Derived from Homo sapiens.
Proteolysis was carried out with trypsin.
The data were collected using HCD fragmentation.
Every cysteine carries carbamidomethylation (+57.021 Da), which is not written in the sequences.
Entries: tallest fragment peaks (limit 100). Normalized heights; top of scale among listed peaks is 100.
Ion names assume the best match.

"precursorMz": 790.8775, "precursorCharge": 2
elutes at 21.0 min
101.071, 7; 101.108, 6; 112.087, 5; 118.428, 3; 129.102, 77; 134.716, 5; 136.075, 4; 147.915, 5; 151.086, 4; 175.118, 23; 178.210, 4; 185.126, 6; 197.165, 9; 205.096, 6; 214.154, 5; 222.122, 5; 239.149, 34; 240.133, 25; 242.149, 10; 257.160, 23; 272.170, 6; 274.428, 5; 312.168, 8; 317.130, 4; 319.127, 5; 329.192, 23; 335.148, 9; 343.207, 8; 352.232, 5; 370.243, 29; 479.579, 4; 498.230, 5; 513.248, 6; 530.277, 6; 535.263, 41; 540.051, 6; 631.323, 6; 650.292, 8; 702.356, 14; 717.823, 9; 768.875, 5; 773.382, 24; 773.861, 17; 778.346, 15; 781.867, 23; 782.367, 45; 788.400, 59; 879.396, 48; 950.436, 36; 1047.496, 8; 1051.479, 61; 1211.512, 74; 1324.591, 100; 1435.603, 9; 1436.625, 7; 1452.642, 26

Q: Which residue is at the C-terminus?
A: Residue: arginine (R).

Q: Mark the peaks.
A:
| m/z | ion |
|---|---|
| 175.118 | y1 +R |
| 335.148 | y2 +C |
| 535.263 | y4 +TV |
| 650.292 | y5 +D |
| 778.346 | y6 +Q |
| 879.396 | y7 +T |
| 950.436 | y8 +A |
| 1051.479 | y9 +T |
| 1211.512 | y10 +C |
| 1324.591 | y11 +L |
| 1452.642 | y12 +Q |
| 257.160 | b2 +KQ |
| 370.243 | b3 +L |
| 530.277 | b4 +C |
| 631.323 | b5 +T |
| 702.356 | b6 +A |
| 717.823 | y12-H2O²⁺ |
| 239.149 | b2-H2O |
| 240.133 | b2-NH3 |
| 352.232 | b3-H2O |
| 513.248 | b4-NH3 |
| 101.108 | a1 |
| 781.867 | parent-H2O²⁺ |
| 782.367 | parent-NH3²⁺ |
| 214.154 | internal QL-CO |
| 242.149 | internal QL |
| 101.071 | imm(Q) |
| 112.087 | imm(R-NH3) |

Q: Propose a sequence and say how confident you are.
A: KQLCTATQDTVCR
Conf.: 99%
Next best: none in contention

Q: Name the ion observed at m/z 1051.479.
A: The annotation at m/z 1051.479 is y9, which stands for the last 9 residues (TATQDTVCR), charge 1+.

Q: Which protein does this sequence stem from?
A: Tumor necrosis factor receptor superfamily member 4 (TNFRSF4, P43489), residues 96 to 108.

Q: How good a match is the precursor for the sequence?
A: With a calculated m/z of 790.8796, the error comes to -2.7 ppm.